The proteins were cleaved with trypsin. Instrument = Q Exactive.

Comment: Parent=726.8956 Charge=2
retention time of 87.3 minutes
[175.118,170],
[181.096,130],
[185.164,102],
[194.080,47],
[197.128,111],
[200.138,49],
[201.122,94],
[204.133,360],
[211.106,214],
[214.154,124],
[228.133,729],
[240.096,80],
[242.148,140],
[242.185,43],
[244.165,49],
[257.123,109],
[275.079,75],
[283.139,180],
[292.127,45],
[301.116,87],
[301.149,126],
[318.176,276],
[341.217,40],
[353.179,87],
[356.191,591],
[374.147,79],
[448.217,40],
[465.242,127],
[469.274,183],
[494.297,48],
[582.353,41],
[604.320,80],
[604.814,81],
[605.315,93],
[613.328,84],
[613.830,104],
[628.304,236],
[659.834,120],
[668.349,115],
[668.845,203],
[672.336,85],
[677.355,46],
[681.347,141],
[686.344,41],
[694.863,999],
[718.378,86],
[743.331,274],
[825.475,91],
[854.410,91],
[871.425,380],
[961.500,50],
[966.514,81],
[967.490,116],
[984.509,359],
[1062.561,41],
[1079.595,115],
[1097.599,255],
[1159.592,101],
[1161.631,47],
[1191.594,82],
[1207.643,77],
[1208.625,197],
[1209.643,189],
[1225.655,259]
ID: VQQLIKDYFNGK [99%]
Molecular formula: C67H105N17O19
Theoretical neutral mass: 1451.7773 Da
Share of listed intensity explained: 64%
Observed mass: 1451.777 Da
Order not shown by the fragments: G11-K12
Peak identities: a2 200.14, y2 204.13, b2-NH3 211.11, internal QL-CO 214.15, b2 228.13, internal QL 242.15, internal IK 242.19, internal QQ 257.12, y3-NH3 301.15, y3 318.18, b3 356.19, y4-NH3 448.22, y4 465.24, b4 469.27, b5 582.35, y10-H2O++ 604.32, y10-NH3++ 604.81, y10-NH3++ 13C 605.32, y10++ 613.33, y10++ 13C 613.83, y5 628.30, y11-H2O++ 668.35, y11-NH3++ 668.85, y11++ 677.36, prec-NH3++ 718.38, y6 743.33, b7 825.48, y7 871.43, y8-NH3 967.49, y8 984.51, y9 1097.60, y10-H2O 1207.64, y10-NH3 1208.63, y10 1225.66